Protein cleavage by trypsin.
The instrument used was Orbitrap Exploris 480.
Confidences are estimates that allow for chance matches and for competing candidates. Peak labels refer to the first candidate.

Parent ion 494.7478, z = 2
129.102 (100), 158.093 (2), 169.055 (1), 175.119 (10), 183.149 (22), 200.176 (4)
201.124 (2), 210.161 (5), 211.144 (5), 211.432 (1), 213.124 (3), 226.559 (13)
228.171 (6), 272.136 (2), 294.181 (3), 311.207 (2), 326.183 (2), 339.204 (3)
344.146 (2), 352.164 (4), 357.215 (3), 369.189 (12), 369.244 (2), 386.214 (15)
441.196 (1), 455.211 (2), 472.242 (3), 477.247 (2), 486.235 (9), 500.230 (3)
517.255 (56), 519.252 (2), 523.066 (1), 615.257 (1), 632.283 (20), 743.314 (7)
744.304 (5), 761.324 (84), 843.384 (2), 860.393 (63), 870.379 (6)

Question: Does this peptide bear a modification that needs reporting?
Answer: No, none to report.

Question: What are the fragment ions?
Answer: 158.093 -> y1-NH3 | 175.119 -> y1 | 200.176 -> a2 | 210.161 -> b2-H2O | 211.144 -> b2-NH3 | 228.171 -> b2 | 272.136 -> y2-NH3 | 339.204 -> b3-H2O | 344.146 -> int VED | 357.215 -> b3 | 369.189 -> y3-NH3 | 386.214 -> y3 | 455.211 -> b4-NH3 | 472.242 -> b4 | 486.235 -> precursor-NH3^2 | 500.230 -> y4-NH3 | 517.255 -> y4 | 615.257 -> y5-NH3 | 632.283 -> y5 | 743.314 -> y6-H2O | 744.304 -> y6-NH3 | 761.324 -> y6 | 860.393 -> y7

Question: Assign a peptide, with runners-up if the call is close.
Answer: KVEDMPNR (0.99)